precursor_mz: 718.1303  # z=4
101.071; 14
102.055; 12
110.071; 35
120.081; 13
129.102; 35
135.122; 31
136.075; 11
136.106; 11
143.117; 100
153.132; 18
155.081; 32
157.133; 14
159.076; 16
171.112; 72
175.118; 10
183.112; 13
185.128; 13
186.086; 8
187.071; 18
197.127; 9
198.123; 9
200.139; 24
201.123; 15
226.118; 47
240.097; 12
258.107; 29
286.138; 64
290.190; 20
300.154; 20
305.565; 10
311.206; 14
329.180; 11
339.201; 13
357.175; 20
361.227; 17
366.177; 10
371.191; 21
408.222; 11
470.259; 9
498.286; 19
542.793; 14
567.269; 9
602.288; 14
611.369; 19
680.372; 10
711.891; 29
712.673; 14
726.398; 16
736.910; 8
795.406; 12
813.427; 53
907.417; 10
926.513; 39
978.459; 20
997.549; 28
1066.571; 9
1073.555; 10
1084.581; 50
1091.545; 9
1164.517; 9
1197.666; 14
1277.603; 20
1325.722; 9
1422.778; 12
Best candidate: VADALANAAGHLDDLPGALSALSDLHAHK[+6.0201]
Confidence: near certain, 99%
Theoretical neutral mass: 2868.4825 Da | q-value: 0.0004 | Precursor neutral mass: 2868.492 Da | Order not shown by the fragments: V1-A2, A6-L15, G17-A18
Peak labels:
101.071; 14 <unassigned>
102.055; 12 <unassigned>
110.071; 35 <immonium H>
120.081; 13 <unassigned>
129.102; 35 <unassigned>
135.122; 31 <y1-H2O>
136.075; 11 <unassigned>
136.106; 11 <y1-NH3>
143.117; 100 <a2>
153.132; 18 <y1>
155.081; 32 <int PG>
157.133; 14 <int AL-CO>
159.076; 16 <int SA>
171.112; 72 <b2>
175.118; 10 <unassigned>
183.112; 13 <int LS-H2O>
185.128; 13 <int AL>
186.086; 8 <int AN>
187.071; 18 <int AD>
197.127; 9 <unassigned>
198.123; 9 <unassigned>
200.139; 24 <unassigned>
201.123; 15 <int LS>
226.118; 47 <int PGA>
240.097; 12 <unassigned>
258.107; 29 <int ADA>
286.138; 64 <b3>
290.190; 20 <y2>
300.154; 20 <int DAL>
305.565; 10 <unassigned>
311.206; 14 <unassigned>
329.180; 11 <a4>
339.201; 13 <int LPGA>
357.175; 20 <b4>
361.227; 17 <y3>
366.177; 10 <int HLD>
371.191; 21 <int ADAL>
408.222; 11 <unassigned>
470.259; 9 <b5>
498.286; 19 <y4>
542.793; 14 <y10^2>
567.269; 9 <unassigned>
602.288; 14 <unassigned>
611.369; 19 <y5>
680.372; 10 <unassigned>
711.891; 29 <y14^2>
712.673; 14 <unassigned>
726.398; 16 <y6>
736.910; 8 <unassigned>
795.406; 12 <unassigned>
813.427; 53 <y7>
907.417; 10 <unassigned>
926.513; 39 <y8>
978.459; 20 <unassigned>
997.549; 28 <y9>
1066.571; 9 <y10-H2O>
1073.555; 10 <unassigned>
1084.581; 50 <y10>
1091.545; 9 <unassigned>
1164.517; 9 <unassigned>
1197.666; 14 <y11>
1277.603; 20 <unassigned>
1325.722; 9 <y13>
1422.778; 12 <y14>

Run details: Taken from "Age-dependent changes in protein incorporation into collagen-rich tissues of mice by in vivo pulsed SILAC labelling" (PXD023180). The origin of the sample is Mus musculus. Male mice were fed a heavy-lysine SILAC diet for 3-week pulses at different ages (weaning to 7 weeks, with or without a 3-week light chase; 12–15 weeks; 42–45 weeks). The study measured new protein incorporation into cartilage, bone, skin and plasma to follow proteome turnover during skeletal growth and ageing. Sample details: treatment: pulsed SILAC heavy lysine diet. Digestion enzyme: trypsin. Ions fragmented via HCD.